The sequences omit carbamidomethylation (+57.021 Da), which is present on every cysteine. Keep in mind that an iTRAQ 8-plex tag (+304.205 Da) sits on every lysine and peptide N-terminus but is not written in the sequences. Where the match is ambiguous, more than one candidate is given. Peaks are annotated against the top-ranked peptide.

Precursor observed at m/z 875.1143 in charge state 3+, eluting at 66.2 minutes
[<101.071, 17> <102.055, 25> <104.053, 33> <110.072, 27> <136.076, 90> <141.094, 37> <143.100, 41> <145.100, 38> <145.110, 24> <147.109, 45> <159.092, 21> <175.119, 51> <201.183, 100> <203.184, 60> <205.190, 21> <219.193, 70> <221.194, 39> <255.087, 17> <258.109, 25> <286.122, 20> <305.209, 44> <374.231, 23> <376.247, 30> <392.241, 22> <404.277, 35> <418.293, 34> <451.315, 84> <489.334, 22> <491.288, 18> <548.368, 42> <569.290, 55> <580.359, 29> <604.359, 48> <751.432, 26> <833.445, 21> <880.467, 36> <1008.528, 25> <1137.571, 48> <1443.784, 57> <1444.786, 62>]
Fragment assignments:
- 451.315: y1+
- 580.359: y2+
- 376.247: b1+
- 489.334: b2+
- 604.359: b3+
- 751.432: b4+
- 880.467: b5+
- 1008.528: b6+
- 1137.571: b7+
- 101.071: Imm-Q
- 102.055: Imm-E
- 104.053: Imm-M
Candidate peptides:
1) ALDFEQEMATAASSSSLEK, probability 99%
Modifications: only the fixed ones
Calculated mass: 2622.3308 Da
Cleavages seen: 9 of 18
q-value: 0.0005
Specificity: one end was not made by the enzyme
Residues the ladder does not order: M8-L17

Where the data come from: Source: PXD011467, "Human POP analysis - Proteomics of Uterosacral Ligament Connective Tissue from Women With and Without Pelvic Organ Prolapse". The sample originates from Homo sapiens. Sample conditions: material: uterosacral ligament connective tissue. The digest was prepared with trypsin. Measurements were performed with Q Exactive as the instrument.